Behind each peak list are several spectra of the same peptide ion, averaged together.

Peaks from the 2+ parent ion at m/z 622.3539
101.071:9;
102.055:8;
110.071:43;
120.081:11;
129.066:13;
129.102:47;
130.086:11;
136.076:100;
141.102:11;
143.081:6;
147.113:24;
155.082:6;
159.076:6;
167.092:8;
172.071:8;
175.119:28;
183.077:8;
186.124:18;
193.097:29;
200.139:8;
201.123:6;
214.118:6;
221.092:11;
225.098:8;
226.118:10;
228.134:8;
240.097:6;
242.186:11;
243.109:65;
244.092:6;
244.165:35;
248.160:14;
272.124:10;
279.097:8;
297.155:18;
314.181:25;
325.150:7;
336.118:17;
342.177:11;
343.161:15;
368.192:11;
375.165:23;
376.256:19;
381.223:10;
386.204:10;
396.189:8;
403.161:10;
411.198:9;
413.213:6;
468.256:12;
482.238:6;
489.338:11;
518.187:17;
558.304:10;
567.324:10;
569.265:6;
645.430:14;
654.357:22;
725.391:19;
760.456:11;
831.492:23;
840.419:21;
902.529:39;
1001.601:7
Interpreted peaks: 147.113 = y1, 248.160 = y2, 376.256 = y3, 489.338 = y4, 645.430 = y6, 760.456 = y7, 831.492 = y8, 902.529 = y9, 1001.601 = y10, 129.066 = b2, 243.109 = b3, 342.177 = b4, 413.213 = b5, 129.102 = y1-H2O, 130.086 = y1-NH3, 225.098 = b3-H2O, 325.150 = b4-NH3, 396.189 = b5-NH3, 101.071 = a2, 314.181 = a4, 244.092 = int. ADG, 272.124 = int. DGV, 343.161 = int. ADGV
Likeliest peptide: AGNVAADGVIKTK (high)
PTMs: none | Theoretical neutral mass: 1242.6932 Da | Order taken from the database: A1-G2, G8-V9

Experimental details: The biological material was derived from Escherichia coli. Fragmentation method: HCD.